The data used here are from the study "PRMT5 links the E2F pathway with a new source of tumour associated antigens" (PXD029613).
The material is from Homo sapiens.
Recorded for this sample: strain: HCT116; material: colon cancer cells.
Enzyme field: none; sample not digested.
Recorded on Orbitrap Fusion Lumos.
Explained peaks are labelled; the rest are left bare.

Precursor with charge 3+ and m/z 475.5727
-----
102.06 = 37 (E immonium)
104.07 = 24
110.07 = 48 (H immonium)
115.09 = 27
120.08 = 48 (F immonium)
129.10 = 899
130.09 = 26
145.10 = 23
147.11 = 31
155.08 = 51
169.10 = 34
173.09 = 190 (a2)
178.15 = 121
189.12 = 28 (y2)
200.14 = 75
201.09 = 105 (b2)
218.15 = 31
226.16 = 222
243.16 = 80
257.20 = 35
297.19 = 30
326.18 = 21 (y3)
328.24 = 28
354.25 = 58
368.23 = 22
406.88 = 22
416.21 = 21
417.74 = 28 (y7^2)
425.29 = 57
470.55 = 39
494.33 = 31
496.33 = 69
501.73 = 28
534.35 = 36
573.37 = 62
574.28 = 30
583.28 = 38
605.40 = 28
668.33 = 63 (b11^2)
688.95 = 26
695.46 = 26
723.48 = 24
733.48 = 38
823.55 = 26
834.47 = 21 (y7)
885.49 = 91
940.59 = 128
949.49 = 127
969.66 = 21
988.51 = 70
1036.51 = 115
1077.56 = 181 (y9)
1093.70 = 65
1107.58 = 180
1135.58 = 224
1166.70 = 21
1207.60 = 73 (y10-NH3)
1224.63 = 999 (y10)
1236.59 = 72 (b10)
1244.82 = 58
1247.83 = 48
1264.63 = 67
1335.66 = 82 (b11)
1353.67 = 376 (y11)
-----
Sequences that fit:
1. AEFNEHRKSHVA | secure, 99%
Molecular formula: C61H93N21O19
Calculated mass: 1423.6957 Da
Error: +0.4 ppm
Bonds covered: 7 of 11
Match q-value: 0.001
Protein match: Zinc finger protein 275 (ZNF275, Q9NSD4)
Observed mass: 1423.696 Da